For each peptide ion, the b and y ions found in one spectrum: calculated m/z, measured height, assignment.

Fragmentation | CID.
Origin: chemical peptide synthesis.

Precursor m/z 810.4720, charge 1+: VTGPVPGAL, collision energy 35
355.198 : 5 b4 / 357.213 : 100 y4 / 454.266 : 35 b5
551.319 : 3 b6 / 553.334 : 6 y6 / 608.340 : 9 b7
610.356 : 35 y7 / 679.377 : 67 b8 / 711.404 : 3 y8

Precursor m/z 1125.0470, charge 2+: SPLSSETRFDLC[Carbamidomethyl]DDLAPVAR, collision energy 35
385.208 : 3 b4 / 442.277 : 11 y4 / 472.240 : 3 b5
513.314 : 8 y5 / 560.767 : 3 b10^2 / 565.287 : 1 y10^2
601.283 : 3 b6 / 617.309 : 4 b11^2 / 622.801 : 1 y11^2
626.398 : 73 y6 / 696.335 : 4 y12^2 / 697.324 : 2 b12^2
741.425 : 71 y7 / 754.838 : 2 b13^2 / 812.351 : 6 b14^2
824.909 : 24 y14^2 / 856.452 : 7 y8 / 858.432 : 15 b8
868.893 : 5 b15^2 / 889.431 : 7 y15^2 / 904.412 : 6 b16^2
932.947 : 14 y16^2 / 952.938 : 7 b17^2 / 976.463 : 16 y17^2
1002.473 : 5 b18^2 / 1005.500 : 10 b9 / 1016.483 : 14 y9
1033.005 : 22 y18^2 / 1037.991 : 18 b19^2 / 1081.531 : 24 y19^2
1120.527 : 2 b10 / 1129.567 : 18 y10 / 1233.611 : 2 b11
1244.594 : 17 y11 / 1391.662 : 15 y12 / 1393.642 : 4 b12
1508.669 : 100 b13 / 1547.763 : 1 y13 / 1623.696 : 76 b14
1648.811 : 7 y14 / 1736.780 : 7 b15 / 1807.817 : 17 b16

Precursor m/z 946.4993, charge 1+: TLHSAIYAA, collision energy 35
352.198 : 3 b3 / 439.230 : 1 b4 / 510.267 : 13 b5
595.309 : 6 y6 / 623.351 : 44 b6 / 732.367 : 15 y7
786.414 : 58 b7 / 857.452 : 100 b8

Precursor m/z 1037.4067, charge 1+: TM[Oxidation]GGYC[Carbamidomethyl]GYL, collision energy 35
512.217 : 14 y4 / 526.197 : 11 b5 / 675.281 : 9 y5
686.227 : 14 b6 / 732.302 : 3 y6 / 743.249 : 15 b7
789.324 : 54 y7 / 906.312 : 100 b8 / 936.359 : 3 y8